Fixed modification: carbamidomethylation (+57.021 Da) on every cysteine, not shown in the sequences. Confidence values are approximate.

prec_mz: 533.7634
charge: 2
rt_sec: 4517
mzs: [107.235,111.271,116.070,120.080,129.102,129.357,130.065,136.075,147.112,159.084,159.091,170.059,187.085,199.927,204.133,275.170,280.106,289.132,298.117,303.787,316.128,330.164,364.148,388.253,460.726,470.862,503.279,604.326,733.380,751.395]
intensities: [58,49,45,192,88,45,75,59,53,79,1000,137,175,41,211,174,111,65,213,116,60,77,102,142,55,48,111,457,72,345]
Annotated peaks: 147.112 -> y1 +K, 204.133 -> y2 +G, 275.170 -> y3 +A, 388.253 -> y4 +L, 503.279 -> y5 +D, 604.326 -> y6 +T, 751.395 -> y7 +F, 316.128 -> b2 +[+42.0106]-SW, 129.102 -> y1-H2O, 733.380 -> y7-H2O, 460.726 -> y8-NH3(2+), 298.117 -> b2-H2O, 330.164 -> int. TDL, 364.148 -> int. FTD, 120.080 -> F immonium, 159.091 -> W immonium
Candidate sequences:
1. [+42.0106]-SWFTDLAGK (confident, 99%)
Modified residues: acetylation on the N-terminus
Elemental formula: C50H71N11O15
Calculated monoisotopic mass: 1065.5131 Da
Precursor error: -0.8 ppm
Share of listed intensity explained: 75%
Backbone bonds with an ion: 7 of 8
Measured neutral mass: 1065.512 Da

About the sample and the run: The sample is from Actinia fragacea. Conditions of this sample: extract: SDT buffer protein extract, trypsin digest. Protease for the digest: trypsin. Run on Q Exactive HF, fragmented with HCD.